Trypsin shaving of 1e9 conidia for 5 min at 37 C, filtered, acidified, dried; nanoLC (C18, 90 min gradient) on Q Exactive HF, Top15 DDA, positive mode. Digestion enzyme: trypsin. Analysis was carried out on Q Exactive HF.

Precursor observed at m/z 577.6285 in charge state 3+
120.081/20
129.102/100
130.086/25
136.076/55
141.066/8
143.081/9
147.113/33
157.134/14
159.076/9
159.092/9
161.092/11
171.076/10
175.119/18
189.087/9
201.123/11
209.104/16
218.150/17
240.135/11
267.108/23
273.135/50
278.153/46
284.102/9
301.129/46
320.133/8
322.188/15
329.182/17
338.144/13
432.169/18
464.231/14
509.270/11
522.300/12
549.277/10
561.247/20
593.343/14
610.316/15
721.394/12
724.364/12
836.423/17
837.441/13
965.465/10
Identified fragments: {"129.102": "y1-H2O", "130.086": "y1-NH3", "136.076": "imm(Y)", "147.113": "y1", "157.134": "a2", "201.123": "y2-NH3", "218.150": "y2", "320.133": "int(AHE-H2O)", "322.188": "b3", "329.182": "y3-NH3", "338.144": "int(AHE)", "509.270": "y4", "610.316": "y5", "724.364": "y6", "837.441": "y7"}
Likeliest peptide: IAHEAEKDLNTYQAK, 0.99
Modified residues: none
Elemental formula: C75H119N21O26
Calculated mass: 1729.8635 Da
Error: +0.1 ppm
Explained intensity: 46%
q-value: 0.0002
Precursor neutral mass: 1729.864 Da
Residues the ladder does not order: I1-H3, E4-D8, Y12-Q13